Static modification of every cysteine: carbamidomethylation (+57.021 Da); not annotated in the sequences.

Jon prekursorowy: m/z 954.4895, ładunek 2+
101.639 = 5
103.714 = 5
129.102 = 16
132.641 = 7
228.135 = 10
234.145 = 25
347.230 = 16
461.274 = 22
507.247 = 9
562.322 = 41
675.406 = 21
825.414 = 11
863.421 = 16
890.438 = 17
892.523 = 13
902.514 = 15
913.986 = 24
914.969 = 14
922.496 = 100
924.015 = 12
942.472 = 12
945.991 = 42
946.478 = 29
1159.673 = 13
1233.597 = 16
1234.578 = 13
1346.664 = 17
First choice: KEM(ox)TNEEKNIITNLSK
Posterior probability: 0.99
Mods: oxidation on M3
Formula: C79H138N22O30S
Share of listed intensity explained: 66%
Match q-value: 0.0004
Protein's organism: Homo sapiens
Labelled peaks:
129.102 y1-H2O
228.135 NI internal
234.145 y2
347.230 y3
461.274 y4
562.322 y5
675.406 y6
890.438 y15++
922.496 prec-CH4SO++
945.991 prec-NH3++
1159.673 y10
1233.597 b10
1346.664 b11

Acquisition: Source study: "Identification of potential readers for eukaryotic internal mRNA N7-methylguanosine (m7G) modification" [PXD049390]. The sample originates from Homo sapiens. Sample details: strain: HepG2; material: cell lysate; extract: biotinylated RNA probe streptavidin pull-down; fraction: gel band 03. The proteins underwent trypsin digestion. The data come from Orbitrap Fusion Lumos.